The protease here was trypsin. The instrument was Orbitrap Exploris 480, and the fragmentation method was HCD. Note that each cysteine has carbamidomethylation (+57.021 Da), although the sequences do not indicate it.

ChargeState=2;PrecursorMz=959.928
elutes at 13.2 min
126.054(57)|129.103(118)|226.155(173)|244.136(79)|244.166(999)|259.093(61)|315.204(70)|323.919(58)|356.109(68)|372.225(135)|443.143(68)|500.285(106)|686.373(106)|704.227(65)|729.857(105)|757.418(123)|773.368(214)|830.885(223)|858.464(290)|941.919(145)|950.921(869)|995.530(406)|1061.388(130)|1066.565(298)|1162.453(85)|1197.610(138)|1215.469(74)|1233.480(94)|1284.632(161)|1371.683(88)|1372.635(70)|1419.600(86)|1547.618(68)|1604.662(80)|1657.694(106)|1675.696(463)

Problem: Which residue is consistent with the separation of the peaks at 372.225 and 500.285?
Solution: The difference is 128.060, which corresponds to glutamine (Q), residue mass 128.059.

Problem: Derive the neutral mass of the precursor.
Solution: 1917.841 Da, from (m/z − 1.00728) × 2.

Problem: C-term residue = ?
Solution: Lysine [K].

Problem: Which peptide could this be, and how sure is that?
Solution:
1. EEDSSSSMAHTASVQGAPK [very strong, 99%]

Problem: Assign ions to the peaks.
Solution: 129.103 (y1-H2O) | 226.155 (y2-H2O) | 244.166 (y2) | 259.093 (b2) | 315.204 (y3) | 356.109 (b3-H2O) | 372.225 (y4) | 443.143 (b4-H2O) | 500.285 (y5) | 704.227 (b7-H2O) | 729.857 (y15++) | 757.418 (y8) | 773.368 (y16++) | 830.885 (y17++) | 858.464 (y9) | 950.921 (precursor-H2O++) | 995.530 (y10) | 1061.388 (b10) | 1066.565 (y11) | 1162.453 (b11) | 1197.610 (y12) | 1215.469 (b12-H2O) | 1233.480 (b12) | 1284.632 (y13) | 1371.683 (y14) | 1547.618 (b15) | 1604.662 (b16) | 1657.694 (b17-H2O) | 1675.696 (b17)

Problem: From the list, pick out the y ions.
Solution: y2, y3, y4, y5, y8, y9, y10, y11, y12, y13, y14, y15, y16 and y17.

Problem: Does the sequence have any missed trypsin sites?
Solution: No site was missed.